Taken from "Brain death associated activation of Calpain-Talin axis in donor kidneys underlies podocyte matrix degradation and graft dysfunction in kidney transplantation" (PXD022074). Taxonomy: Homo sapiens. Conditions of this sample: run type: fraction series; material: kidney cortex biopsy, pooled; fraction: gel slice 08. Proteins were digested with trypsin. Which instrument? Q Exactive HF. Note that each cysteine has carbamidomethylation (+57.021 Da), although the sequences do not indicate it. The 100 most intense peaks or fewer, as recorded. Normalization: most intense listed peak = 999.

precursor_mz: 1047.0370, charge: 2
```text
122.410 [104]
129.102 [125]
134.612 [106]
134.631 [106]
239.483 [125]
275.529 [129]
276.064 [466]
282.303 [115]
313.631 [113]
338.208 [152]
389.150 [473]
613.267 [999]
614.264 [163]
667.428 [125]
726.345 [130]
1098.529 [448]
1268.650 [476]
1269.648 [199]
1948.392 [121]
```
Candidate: [-17.0265]-QLLCDLVGISPSSEHDVLK
Estimated probability: 0.90
Modified residues: cyclisation to pyroglutamate on the N-terminus | Formula: C91H149N23O31S | Precursor error: +4.0 ppm | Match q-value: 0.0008 | Protein match: Alpha-aminoadipic semialdehyde synthase, mitochondrial (AASS, Q9UDR5) | Location: 762-780 | Neutral mass: 2092.059 Da | Stretches of unproven order: Q1-L3, C4-D5, G8-I9, S10-K19
Fragment assignments: 1098.529 y10, 1268.650 y12, 338.208 b3, 613.267 b5, 726.345 b6, 129.102 y1-H2O, 276.064 int(CD), 389.150 int(LCD), 1269.648 y12 isotope